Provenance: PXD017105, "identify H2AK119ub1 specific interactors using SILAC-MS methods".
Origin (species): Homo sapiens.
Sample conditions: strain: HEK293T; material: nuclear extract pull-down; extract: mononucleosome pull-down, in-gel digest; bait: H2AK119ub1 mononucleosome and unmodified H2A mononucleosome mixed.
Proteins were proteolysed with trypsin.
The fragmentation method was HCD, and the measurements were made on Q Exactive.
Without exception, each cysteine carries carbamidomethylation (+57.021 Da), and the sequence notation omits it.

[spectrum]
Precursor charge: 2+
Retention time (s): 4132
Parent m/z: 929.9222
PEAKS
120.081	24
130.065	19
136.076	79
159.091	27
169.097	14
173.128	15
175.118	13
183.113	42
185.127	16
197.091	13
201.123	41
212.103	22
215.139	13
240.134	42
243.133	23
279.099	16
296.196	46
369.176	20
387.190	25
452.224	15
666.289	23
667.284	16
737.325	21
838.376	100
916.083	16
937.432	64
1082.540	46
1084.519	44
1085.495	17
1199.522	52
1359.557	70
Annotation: y1 +R[Label:13C(6)15N(4)] = 185.127 | y5 = 666.289 | y6 +A = 737.325 | y7 +T = 838.376 | y8 +V = 937.432 | y9 +F = 1084.519 | y10 +D = 1199.522 | y11 +C = 1359.557 | b4 = 387.190 | b3-H2O = 240.134 | b4-H2O = 369.176 | internal SL-CO = 173.128 | internal SL-H2O = 183.113 | internal SL = 201.123 | internal LE-CO = 215.139 | internal LE = 243.133 | imm(F) = 120.081
Candidate: GSLELCDFVTASSFCR[Label:13C(6)15N(4)] (99%)
Formula: C72[13C]6H121N17[15N]4O27S2
Monoisotopic mass: 1857.8265 Da
Error: +1.8 ppm
Intensity explained: 64%
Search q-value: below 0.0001
Protein match: U3 small nucleolar ribonucleoprotein protein IMP3 (IMP3, Q9NV31)
Protein positions: 93-108